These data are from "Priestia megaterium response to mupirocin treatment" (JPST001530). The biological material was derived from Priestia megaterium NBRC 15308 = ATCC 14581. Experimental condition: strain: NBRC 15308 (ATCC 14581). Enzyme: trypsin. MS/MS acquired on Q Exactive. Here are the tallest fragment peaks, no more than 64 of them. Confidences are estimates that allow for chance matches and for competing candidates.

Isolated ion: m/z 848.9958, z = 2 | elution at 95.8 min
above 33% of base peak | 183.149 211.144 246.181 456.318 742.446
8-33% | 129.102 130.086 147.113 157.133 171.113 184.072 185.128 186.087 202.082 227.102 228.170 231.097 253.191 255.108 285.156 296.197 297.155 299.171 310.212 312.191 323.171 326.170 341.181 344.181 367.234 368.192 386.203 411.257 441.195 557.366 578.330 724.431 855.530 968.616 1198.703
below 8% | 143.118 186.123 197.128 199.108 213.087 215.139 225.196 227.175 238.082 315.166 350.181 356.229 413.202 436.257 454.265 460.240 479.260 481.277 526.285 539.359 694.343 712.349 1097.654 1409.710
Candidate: IANSITELIGQTPIVK
Match probability: 0.99
Alternatives: -
Calculated mass: 1695.9771 Da
Cleavages seen: 12 of 15
From protein: Cysteine synthase (cysK, A0A0B6AH14)
Organism: Priestia megaterium
Order not fixed by the main ion series: I1-A2, G10-Q11, P13-I14
Ions assigned:
  147.11 y1
  246.18 y2
  456.32 y4
  557.37 y5
  742.45 y7
  855.53 y8
  968.62 y9
  1097.65 y10
  1198.70 y11
  185.13 b2
  299.17 b3
  386.20 b4
  129.10 y1-H2O
  130.09 y1-NH3
  228.17 y2-H2O
  539.36 y5-H2O
  724.43 y7-H2O
  368.19 b4-H2O
  481.28 b5-H2O
  712.35 b7-NH3
  157.13 a2
  143.12 int IG-CO
  171.11 int IG
  183.15 int PI-CO
  184.07 int NS-H2O
  186.09 int AN
  197.13 int IT-H2O
  199.11 int TP
  202.08 int NS
  211.14 int PI
  213.09 int TE-H2O
  215.14 int IT
  227.18 int LI
  231.10 int TE
  297.16 int NSI-H2O
  310.21 int PIV
  312.19 int TPI
  315.17 int NSI
  326.17 int ITE-H2O
  344.18 int ITE
  411.26 int TPIV